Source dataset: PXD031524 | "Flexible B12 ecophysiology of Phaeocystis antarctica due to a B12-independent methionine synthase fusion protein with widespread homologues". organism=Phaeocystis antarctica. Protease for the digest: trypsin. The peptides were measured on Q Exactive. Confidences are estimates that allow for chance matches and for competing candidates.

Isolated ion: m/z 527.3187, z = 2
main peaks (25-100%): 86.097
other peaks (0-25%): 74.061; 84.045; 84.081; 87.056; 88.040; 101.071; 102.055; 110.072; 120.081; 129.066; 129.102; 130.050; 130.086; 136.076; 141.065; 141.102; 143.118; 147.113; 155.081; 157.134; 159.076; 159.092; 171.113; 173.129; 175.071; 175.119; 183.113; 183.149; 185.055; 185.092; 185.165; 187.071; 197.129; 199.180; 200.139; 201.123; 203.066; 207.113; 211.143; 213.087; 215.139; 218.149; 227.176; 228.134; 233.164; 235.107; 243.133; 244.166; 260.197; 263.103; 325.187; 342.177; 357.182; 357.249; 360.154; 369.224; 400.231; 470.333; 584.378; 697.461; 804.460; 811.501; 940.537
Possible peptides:
1. IENINLPIK (85%)
2. IENLNIPLK (10%)
The I/L forms fit the peaks equally well.
Modified residues: none | Chemical formula: C48H84N12O14 | Calculated mass: 1052.6230 Da | Observed mass: 1052.623 Da
What each peak is, taking the likeliest candidate: 86.097 (L/I immonium), 215.139 (a2), 357.249 (y3), 147.113 (y1), 129.102 (y1-18), 84.081 (K-17 immonium), 243.133 (b2), 811.501 (y7), 102.055 (E immonium), 228.134 (int(NI)), 84.045 (E-18 immonium), 130.086 (y1-17), 183.149 (int(LP-28)), 200.139 (int(NI-28)), 211.143 (int(LP)), 470.333 (y4), 87.056 (N immonium), 940.537 (y8), 342.177 (int(NIN)), 584.378 (y5), 260.197 (y2), 697.461 (y6), 325.187 (int(NLP))